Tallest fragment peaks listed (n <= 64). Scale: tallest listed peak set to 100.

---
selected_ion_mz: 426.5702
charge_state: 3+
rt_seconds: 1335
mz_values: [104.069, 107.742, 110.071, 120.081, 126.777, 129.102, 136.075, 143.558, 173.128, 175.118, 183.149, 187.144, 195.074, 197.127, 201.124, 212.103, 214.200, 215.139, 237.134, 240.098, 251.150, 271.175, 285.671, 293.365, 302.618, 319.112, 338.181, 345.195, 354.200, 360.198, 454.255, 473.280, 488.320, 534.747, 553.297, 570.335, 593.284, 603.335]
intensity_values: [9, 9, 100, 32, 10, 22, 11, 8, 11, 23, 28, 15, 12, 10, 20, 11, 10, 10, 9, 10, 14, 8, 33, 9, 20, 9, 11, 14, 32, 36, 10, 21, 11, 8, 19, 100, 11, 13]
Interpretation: QEITVHPIGGAR (almost certain, 99%)
Molecular formula: C55H92N18O17; Explained intensity: 63%; Backbone bonds with an ion: 6 of 11; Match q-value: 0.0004; Species: Aspergillus brasiliensis; Order not shown by the fragments: Q1-I3, T4-V5, G9-A11
Labelled peaks: 110.07 [H immonium]; 173.13 [TV-28 internal]; 175.12 [y1]; 187.14 [IT-28 internal]; 197.13 [IT-18 internal]; 201.12 [TV internal]; 215.14 [IT internal]; 237.13 [VH internal]; 240.10 [b2-18]; 285.67 [y6(2+)]; 338.18 [TVH internal]; 354.20 [y7(2+)]; 360.20 [y4]; 454.26 [y9(2+)]; 473.28 [y5]; 553.30 [b5-18]; 570.34 [y6]

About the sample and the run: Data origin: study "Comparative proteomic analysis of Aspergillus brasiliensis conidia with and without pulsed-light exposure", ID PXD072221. Origin (species): Aspergillus brasiliensis CBS 101740. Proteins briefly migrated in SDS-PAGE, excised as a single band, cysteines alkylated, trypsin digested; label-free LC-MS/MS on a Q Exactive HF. Sample conditions: strain: CBS 101740; material: conidia; treatment: untreated control; dose: 0 J/cm2. Digestion was done with trypsin. For these measurements the instrument was Q Exactive HF.